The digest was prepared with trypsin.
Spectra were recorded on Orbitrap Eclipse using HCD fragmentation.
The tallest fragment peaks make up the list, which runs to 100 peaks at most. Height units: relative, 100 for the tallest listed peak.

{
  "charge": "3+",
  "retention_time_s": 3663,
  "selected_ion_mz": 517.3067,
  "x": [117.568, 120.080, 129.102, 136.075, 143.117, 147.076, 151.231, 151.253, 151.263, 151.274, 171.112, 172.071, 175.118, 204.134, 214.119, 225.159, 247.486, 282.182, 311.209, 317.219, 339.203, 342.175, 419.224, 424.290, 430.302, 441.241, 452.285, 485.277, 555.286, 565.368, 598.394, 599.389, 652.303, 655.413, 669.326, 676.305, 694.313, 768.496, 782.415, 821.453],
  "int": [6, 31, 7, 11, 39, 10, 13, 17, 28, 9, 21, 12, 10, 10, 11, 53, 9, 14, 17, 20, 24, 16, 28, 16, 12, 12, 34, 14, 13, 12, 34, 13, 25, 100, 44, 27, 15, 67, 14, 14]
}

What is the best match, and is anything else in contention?
AVGNVNNIIGPALIGK [near certain, 99%]

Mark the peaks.
- 204.134: y2
- 317.219: y3
- 430.302: y4
- 598.394: y6
- 655.413: y7
- 768.496: y8
- 171.112: b2
- 342.175: b4
- 441.241: b5
- 555.286: b6
- 669.326: b7
- 782.415: b8
- 129.102: y1-H2O
- 652.303: b7-NH3
- 143.117: a2
- 172.071: internal GN
- 214.119: internal NV
- 282.182: internal PAL
- 339.203: internal IGPA
- 452.285: internal PALIG